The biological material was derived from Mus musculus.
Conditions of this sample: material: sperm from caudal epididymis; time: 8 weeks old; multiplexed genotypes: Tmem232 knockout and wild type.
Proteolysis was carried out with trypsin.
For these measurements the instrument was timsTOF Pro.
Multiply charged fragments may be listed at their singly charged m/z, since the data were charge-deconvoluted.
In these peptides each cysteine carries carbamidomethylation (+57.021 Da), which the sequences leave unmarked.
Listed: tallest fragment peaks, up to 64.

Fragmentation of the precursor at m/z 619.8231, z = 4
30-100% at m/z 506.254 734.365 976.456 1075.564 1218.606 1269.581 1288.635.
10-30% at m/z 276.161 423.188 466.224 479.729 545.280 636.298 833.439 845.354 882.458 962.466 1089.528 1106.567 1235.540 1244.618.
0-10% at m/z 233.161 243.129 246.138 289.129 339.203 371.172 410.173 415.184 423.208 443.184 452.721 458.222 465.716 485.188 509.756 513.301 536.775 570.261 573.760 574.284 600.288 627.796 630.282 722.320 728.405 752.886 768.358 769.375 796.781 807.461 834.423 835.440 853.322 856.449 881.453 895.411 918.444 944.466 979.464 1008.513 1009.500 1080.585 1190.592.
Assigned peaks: 506.254 -> y4, 734.365 -> y6, 833.439 -> y7, 962.466 -> y8, 1075.564 -> y9, 807.461 -> y14++, 976.456 -> b11, 1089.528 -> b12, 545.280 -> b12++, 1288.635 -> b14, 944.466 -> y8-H2O, 845.354 -> b10-H2O, 423.188 -> b10-H2O++, 479.729 -> b11-H2O++, 600.288 -> b13-H2O++, 636.298 -> b14-NH3++
Assignment: AHGSAGHSGTLLQAILEVVETETR (prob. 0.90)
Modifications: none
Molecular formula: C105H174N32O37
Precursor error: -3.4 ppm
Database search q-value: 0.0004
Neutral mass: 2475.263 Da
Stretches of unproven order: A1-T10, Q13-A14, V19-E20, T21-R24